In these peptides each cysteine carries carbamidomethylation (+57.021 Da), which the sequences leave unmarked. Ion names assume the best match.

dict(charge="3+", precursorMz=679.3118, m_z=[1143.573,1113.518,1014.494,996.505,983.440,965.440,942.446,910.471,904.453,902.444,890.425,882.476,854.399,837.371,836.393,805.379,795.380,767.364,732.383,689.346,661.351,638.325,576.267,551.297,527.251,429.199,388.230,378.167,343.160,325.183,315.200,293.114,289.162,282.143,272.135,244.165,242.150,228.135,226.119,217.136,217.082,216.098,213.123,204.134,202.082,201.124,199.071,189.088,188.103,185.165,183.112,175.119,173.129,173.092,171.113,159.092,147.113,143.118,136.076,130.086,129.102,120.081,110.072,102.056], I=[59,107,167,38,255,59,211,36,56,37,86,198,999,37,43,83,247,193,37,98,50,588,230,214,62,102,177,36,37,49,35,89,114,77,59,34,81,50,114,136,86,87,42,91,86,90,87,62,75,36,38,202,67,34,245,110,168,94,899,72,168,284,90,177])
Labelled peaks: {"175.119": "y1+", "289.162": "y2+", "388.230": "y3+", "551.297": "y4+", "638.325": "y5+", "767.364": "y6+", "854.399": "y7+", "983.440": "y8+", "429.199": "b4+", "576.267": "b5+", "689.346": "b6+", "890.425": "b8+", "272.135": "y2-NH3+", "836.393": "y7-H2O+", "837.371": "y7-NH3+", "965.440": "y8-H2O+", "282.143": "b3-H2O+", "171.113": "a2+", "661.351": "a6+", "173.129": "internal-LS-CO", "183.112": "internal-LS-H2O", "189.088": "internal-ES-CO", "199.071": "internal-ES-H2O", "201.124": "internal-LS", "202.082": "internal-SN", "217.082": "internal-ES", "293.114": "internal-YE", "378.167": "internal-TEF", "102.056": "E immonium", "120.081": "F immonium", "136.076": "Y immonium"}
Sequence: PTTEFLSNYESESYVNR, 99%
Modified residues: none; Elemental formula: C89H130N22O33; Calculated mass: 2034.9171 Da; Precursor error: -1.7 ppm; Intensity explained: 66%; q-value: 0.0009; Peptide ends: one end was not made by the enzyme

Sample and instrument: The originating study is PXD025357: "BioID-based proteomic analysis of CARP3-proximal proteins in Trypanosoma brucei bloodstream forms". Material from Trypanosoma brucei was analysed. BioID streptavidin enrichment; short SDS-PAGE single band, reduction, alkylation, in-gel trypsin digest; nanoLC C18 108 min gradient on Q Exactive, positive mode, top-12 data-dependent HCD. Proteolysis was carried out with trypsin. The instrument used was Q Exactive. Multiply charged fragments may be listed at their singly charged m/z, since the data were charge-deconvoluted.